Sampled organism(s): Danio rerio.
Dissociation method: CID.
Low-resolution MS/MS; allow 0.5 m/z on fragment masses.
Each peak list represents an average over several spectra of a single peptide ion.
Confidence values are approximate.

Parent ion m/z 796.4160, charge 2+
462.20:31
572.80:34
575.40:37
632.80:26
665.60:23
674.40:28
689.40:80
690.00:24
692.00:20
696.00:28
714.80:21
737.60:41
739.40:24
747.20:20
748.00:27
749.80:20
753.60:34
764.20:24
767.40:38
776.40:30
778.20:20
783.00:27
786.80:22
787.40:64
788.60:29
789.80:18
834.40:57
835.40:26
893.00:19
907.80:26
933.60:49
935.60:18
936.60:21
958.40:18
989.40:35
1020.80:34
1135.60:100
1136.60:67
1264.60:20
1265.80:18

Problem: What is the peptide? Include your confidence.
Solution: LTLEDSVC[Carbamidomethyl]VLTDVK
Match confidence: almost certain, 99%
Runners-up: -

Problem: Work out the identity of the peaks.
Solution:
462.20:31 [y(4)]
572.80:34 [?]
575.40:37 [y(5)]
632.80:26 [y(11)++]
665.60:23 [?]
674.40:28 [y(6)]
689.40:80 [y(12)++]
690.00:24 [?]
692.00:20 [?]
696.00:28 [?]
714.80:21 [?]
737.60:41 [?]
739.40:24 [?]
747.20:20 [?]
748.00:27 [?]
749.80:20 [?]
753.60:34 [?]
764.20:24 [?]
767.40:38 [?]
776.40:30 [?]
778.20:20 [?]
783.00:27 [?]
786.80:22 [?]
787.40:64 [p-H2O++]
788.60:29 [?]
789.80:18 [?]
834.40:57 [y(7)]
835.40:26 [y(7) M+1]
893.00:19 [?]
907.80:26 [?]
933.60:49 [y(8)]
935.60:18 [?]
936.60:21 [?]
958.40:18 [?]
989.40:35 [?]
1020.80:34 [y(9)]
1135.60:100 [y(10)]
1136.60:67 [y(10) M+1]
1264.60:20 [y(11)]
1265.80:18 [?]

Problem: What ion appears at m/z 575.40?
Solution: The peak at m/z 575.40 is the ion y(5), which here means the last 5 residues (LTDVK), charge 1+.

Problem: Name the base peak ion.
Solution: m/z 1135.60 is due to y(10), that is, the last 10 residues (DSVCVLTDVK), charge 1+.

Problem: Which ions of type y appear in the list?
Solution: y4, y5, y6, y7, y8, y9, y10, y11 and y12.